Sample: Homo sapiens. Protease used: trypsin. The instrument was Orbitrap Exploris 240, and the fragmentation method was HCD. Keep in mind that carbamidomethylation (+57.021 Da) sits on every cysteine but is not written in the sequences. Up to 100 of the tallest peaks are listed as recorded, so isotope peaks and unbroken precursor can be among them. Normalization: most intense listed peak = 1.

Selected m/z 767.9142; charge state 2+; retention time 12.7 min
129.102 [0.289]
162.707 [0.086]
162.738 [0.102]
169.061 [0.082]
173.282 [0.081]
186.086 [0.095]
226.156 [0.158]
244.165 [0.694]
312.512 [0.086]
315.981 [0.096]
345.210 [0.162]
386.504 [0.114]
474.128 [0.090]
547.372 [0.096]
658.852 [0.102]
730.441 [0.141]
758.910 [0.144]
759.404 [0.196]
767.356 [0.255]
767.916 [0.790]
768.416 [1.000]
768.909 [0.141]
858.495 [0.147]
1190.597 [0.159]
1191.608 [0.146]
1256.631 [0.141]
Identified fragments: 129.102 [y1-H2O] | 169.061 [b2-NH3] | 186.086 [b2] | 244.165 [y2] | 345.210 [y3] | 758.910 [precursor-H2O++] | 759.404 [precursor-NH3++] | 858.495 [y7] | 1190.597 [b10] | 1191.608 [b10 13C]
Assignment: GQESFKKQEKTPK (highly likely, 90%)
Mods: none | Elemental formula: C67H111N19O22 | Error: -0.8 ppm | Matched intensity: 38% | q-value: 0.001 | Taxon: Homo sapiens | Observed mass: 1533.814 Da | Order not fixed by the main ion series: G1-Q2, E3-K6, K7-K10, P12-K13